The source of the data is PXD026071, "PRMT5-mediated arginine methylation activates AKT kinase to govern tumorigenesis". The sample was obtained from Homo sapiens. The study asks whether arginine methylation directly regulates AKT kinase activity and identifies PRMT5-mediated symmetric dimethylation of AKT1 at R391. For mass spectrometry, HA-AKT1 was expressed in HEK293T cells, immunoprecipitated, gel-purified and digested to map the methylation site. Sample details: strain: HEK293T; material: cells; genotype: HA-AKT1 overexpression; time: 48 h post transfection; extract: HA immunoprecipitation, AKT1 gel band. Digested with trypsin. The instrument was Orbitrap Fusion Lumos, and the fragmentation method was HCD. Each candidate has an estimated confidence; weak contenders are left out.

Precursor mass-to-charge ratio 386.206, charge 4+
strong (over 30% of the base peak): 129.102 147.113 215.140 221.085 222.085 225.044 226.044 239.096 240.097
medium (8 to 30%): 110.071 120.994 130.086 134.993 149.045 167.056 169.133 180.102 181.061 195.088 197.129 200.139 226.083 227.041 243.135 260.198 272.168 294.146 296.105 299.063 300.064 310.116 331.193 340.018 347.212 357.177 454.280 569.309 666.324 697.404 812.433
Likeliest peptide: LENLM[Oxidation]LDKDGHIK, near certain
Molecular formula: C66H112N18O22S; Calculated monoisotopic mass: 1540.7919 Da; Matched intensity: 29%; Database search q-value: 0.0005; Measured neutral mass: 1540.795 Da
Identified fragments: {"147.113": "y1", "260.198": "y2", "454.280": "y4", "569.309": "y5", "697.404": "y6", "812.433": "y7", "243.135": "b2", "357.177": "b3", "129.102": "y1-18", "130.086": "y1-17", "215.140": "a2", "310.116": "DGH internal", "110.071": "H immonium"}